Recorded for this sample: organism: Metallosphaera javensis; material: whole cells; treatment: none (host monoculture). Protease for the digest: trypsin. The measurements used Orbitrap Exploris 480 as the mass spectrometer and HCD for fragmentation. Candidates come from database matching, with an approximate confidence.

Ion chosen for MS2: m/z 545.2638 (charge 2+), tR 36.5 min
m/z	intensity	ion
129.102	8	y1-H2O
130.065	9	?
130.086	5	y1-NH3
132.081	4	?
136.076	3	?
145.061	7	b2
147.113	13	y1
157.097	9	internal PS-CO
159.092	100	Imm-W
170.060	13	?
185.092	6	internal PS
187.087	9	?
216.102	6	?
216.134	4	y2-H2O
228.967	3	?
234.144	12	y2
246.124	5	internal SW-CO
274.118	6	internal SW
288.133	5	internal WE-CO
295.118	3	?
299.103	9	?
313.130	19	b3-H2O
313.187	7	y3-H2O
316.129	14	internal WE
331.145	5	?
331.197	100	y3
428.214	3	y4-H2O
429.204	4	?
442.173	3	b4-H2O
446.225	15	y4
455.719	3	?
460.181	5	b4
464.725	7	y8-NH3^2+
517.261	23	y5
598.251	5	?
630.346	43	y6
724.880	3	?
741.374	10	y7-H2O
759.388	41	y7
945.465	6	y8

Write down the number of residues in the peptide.
The peptide has 10 residues.

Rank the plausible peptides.
GSWELADPSK [high]

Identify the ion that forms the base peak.
What appears at m/z 331.197 is y3, namely the last 3 residues (PSK), charge 1+.